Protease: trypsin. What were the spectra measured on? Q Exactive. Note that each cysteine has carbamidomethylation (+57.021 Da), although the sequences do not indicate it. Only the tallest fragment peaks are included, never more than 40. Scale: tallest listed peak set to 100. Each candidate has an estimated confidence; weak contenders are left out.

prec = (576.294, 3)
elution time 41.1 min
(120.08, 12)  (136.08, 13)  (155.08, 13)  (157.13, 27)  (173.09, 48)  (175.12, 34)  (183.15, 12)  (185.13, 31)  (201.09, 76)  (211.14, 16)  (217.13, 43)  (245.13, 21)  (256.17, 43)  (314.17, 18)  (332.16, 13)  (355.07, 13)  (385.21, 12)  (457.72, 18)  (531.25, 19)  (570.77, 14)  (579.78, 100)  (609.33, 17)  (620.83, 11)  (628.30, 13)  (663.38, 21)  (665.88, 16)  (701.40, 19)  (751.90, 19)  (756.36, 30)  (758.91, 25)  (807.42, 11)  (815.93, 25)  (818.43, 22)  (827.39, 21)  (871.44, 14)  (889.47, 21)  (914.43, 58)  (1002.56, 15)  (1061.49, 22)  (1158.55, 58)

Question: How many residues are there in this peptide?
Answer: 17 residues in total.

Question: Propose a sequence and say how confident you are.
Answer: AEIAAIPFSAGAHQGMR - 99%

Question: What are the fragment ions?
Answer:
- 120.08: imm. F
- 157.13: int. IA-28
- 173.09: a2
- 175.12: y1
- 183.15: int. IP-28
- 185.13: int. IA
- 201.09: b2
- 211.14: int. IP
- 217.13: int. PF-28
- 245.13: int. PF
- 256.17: int. IAA
- 314.17: b3
- 332.16: int. PFS
- 385.21: b4
- 457.72: y9^2
- 531.25: y10^2
- 570.77: y11-18^2
- 579.78: y11^2
- 628.30: y5
- 756.36: y7
- 827.39: y8
- 914.43: y9
- 1061.49: y10
- 1158.55: y11

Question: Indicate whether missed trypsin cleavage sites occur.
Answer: None present.

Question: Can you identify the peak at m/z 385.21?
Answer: m/z 385.21 is identified as b4, representing the first 4 residues (AEIA), charge 1+.